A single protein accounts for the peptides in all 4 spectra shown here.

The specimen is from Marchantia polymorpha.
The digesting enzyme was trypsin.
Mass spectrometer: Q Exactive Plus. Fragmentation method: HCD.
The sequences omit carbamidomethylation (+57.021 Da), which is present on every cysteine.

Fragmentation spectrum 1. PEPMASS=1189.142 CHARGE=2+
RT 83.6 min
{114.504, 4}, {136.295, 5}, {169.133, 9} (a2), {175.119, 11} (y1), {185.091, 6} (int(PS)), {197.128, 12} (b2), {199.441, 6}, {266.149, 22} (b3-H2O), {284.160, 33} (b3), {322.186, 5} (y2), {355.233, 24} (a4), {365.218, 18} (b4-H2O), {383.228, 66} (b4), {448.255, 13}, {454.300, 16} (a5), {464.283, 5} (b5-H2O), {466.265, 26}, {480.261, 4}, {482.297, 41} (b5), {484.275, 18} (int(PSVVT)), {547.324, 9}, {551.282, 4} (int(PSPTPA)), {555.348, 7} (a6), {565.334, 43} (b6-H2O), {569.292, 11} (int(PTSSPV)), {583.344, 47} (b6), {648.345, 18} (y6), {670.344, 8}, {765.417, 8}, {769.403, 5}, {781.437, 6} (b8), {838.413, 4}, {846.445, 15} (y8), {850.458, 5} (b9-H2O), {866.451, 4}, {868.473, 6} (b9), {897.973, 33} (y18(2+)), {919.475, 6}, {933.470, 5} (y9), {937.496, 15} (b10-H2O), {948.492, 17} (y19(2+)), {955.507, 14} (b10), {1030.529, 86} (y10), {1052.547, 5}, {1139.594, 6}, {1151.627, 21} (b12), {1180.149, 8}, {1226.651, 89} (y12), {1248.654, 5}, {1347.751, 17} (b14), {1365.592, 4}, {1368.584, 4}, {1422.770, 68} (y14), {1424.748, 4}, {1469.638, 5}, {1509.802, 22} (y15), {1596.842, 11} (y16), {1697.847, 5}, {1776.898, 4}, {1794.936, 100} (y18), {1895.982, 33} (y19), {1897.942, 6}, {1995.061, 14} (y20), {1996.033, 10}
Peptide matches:
1. VPSVVTPTSSPVPVPSPTPASAFR (prob. 98%)

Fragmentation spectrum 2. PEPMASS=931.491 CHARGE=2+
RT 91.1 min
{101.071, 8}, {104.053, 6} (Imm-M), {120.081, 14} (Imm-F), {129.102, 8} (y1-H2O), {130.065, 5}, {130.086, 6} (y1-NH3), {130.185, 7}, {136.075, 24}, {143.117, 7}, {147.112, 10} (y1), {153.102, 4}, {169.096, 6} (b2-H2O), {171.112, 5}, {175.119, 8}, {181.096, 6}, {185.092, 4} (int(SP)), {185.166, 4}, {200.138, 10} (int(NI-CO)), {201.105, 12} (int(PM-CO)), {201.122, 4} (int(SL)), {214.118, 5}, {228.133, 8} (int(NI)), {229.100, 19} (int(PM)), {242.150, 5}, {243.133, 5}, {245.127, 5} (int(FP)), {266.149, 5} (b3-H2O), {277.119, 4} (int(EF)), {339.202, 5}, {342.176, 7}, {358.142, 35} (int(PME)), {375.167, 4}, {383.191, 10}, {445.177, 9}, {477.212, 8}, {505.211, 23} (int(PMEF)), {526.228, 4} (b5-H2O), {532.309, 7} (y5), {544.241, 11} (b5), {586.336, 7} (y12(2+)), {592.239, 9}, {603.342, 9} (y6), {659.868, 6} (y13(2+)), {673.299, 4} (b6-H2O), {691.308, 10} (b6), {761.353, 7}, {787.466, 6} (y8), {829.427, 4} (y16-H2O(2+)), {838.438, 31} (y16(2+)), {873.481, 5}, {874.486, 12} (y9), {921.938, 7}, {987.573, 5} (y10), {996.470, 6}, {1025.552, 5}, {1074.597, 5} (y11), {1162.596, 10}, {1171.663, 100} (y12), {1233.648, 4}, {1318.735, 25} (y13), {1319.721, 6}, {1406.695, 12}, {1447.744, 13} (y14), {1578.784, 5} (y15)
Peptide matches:
1. VSPMEFPSLSAIASANIK (prob. 99%)

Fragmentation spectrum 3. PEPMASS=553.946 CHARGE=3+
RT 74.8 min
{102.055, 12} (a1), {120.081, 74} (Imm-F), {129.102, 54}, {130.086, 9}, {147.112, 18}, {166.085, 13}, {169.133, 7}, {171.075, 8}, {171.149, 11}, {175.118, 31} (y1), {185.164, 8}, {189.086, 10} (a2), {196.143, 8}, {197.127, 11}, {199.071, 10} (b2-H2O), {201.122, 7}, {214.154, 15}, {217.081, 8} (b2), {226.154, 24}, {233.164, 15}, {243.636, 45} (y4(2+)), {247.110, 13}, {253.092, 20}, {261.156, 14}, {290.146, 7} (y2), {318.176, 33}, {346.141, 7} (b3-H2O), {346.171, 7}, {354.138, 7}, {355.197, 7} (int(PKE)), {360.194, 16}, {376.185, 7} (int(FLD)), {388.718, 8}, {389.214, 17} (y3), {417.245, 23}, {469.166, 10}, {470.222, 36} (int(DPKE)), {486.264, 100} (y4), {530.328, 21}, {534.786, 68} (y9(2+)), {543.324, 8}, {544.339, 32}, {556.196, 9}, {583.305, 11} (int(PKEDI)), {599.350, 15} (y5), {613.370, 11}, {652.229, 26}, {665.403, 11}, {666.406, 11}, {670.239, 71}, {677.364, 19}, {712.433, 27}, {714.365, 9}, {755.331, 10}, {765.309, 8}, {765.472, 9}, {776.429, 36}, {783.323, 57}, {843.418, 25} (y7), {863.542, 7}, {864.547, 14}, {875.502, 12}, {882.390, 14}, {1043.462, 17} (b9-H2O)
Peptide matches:
1. ESFLDPKEDIPVDR (prob. 99%)

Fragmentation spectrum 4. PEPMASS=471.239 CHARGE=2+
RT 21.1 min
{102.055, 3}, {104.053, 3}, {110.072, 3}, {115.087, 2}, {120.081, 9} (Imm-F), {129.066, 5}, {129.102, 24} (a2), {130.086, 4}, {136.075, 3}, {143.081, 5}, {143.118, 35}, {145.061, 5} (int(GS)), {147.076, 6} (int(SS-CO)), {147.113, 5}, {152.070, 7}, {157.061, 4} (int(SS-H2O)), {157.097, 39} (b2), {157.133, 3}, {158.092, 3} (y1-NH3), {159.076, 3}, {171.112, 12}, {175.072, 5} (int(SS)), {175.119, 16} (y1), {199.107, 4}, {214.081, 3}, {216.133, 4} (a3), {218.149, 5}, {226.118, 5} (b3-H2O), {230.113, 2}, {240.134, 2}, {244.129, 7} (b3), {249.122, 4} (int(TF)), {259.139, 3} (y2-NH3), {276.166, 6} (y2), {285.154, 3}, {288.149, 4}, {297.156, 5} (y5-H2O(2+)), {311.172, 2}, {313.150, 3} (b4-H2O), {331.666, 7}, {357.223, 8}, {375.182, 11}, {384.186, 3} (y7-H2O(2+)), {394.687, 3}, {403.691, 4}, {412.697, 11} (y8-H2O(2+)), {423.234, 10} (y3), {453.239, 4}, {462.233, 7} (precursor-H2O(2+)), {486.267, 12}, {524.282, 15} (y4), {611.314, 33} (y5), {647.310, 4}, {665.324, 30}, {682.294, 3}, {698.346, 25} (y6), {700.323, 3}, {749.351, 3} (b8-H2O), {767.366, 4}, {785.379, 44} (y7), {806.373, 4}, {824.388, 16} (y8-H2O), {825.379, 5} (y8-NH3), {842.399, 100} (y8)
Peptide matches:
1. VGSSSTFTR (prob. 99%)

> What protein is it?
GYF domain-containing protein (AXG93_1962s1710, A0A176WEG7).